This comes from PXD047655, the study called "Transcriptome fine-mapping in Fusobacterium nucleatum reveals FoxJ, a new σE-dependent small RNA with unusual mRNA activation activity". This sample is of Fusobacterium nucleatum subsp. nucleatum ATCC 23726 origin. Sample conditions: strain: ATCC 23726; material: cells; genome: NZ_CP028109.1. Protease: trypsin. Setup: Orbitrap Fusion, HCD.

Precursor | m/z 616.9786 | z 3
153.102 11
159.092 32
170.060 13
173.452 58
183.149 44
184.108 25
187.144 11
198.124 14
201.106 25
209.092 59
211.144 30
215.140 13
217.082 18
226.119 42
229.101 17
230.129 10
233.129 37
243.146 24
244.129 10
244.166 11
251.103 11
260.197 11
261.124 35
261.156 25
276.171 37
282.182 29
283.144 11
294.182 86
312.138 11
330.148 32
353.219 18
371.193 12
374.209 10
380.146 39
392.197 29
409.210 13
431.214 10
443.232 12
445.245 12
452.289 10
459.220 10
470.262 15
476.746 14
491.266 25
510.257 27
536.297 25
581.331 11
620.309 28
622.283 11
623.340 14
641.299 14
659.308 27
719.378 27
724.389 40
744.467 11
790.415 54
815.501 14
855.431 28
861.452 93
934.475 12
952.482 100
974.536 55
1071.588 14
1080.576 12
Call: NKTDYFKPMTITDFK
Certainty: very high
Modified residues: none
Molecular formula: C85H129N19O25S
Theoretical neutral mass: 1847.9128 Da
Error: +0.6 ppm
Explained intensity: 37%
Bond coverage: 11 of 14
Protein: Transcriptional regulator, MarR family (HMPREF0397_0330, D5RAU5)
Protein positions: 143-157
Taxon: Fusobacterium nucleatum
Precursor neutral mass: 1847.914 Da
Labelled peaks:
y_2 +FK 294.182
y_3 +D 409.210
y_4 +T 510.257
y_5 +I 623.340
y_6 +T 724.389
y_7 +M 855.431
y_8 +P 952.482
y_8^2 476.746
y_9 +K 1080.576
b_2 +NK 243.146
b_4 +TD 459.220
b_5 +Y 622.283
y_2-H2O 276.171
y_8-H2O 934.475
b_2-NH3 226.119
PMT-H2O internal 312.138
PMT internal 330.148
TDY internal 380.146
TITD internal 431.214
PMTI internal 443.232
PMTITD internal 659.308
Likely also present: YPLAAVEVMNK (2+), giving b_2 261.124, y_2 261.156, b_3 374.209, y_3 392.197, b_4 445.245, y_4 491.266, y_5 620.309, y_6 719.378, y_7 790.415, y_8 861.452, y_9 974.536, y_10 1071.588